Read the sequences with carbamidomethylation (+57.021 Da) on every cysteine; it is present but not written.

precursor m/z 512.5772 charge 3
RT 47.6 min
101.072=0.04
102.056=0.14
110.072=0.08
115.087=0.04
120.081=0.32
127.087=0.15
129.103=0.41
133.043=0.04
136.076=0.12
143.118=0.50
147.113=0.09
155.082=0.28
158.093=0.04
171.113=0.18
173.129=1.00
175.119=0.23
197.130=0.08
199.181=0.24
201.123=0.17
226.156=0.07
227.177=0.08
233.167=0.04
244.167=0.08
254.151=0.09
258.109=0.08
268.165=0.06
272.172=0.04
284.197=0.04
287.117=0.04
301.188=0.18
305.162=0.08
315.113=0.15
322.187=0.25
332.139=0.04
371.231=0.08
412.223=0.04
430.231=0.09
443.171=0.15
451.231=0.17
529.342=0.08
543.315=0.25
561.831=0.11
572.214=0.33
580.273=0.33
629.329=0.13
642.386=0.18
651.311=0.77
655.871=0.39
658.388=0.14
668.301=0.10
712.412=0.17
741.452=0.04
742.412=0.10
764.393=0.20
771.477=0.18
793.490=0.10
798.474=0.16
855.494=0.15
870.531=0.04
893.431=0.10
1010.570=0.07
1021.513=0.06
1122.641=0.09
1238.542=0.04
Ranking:
1. SLPGCQEIAEEFR: 0.99
Chemical formula: C65H102N18O23S; Theoretical neutral mass: 1534.7086 Da; Matched intensity: 46%; Bond coverage: 9 of 12; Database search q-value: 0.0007; Source protein: Polyhomeotic-like protein 2 (PHC2, Q8IXK0); Location: 805-817; Species: Homo sapiens; Neutral mass: 1534.710 Da
Assigned peaks:
101.072  imm(Q)
102.056  imm(E)
120.081  imm(F)
133.043  imm(C(cam))
158.093  y1-17
173.129  a2
175.119  y1
201.123  b2
268.165  int(LPG)
305.162  y2-17
315.113  int(PGC)
322.187  y2
443.171  int(PGCQ)
451.231  y3
572.214  int(PGCQE)
580.273  y4
651.311  y5
668.301  y11^2+
764.393  y6
893.431  y7
1238.542  y10

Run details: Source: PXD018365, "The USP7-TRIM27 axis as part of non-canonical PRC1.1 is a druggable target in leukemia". Organism of origin: Homo sapiens. Sample conditions: strain: K562; genotype: expressing GFP-RING1B; treatment: vehicle (DMSO); extract: GFP-Trap pull-down. Proteolysis: trypsin. The measurements used Q Exactive as the mass spectrometer and HCD for fragmentation.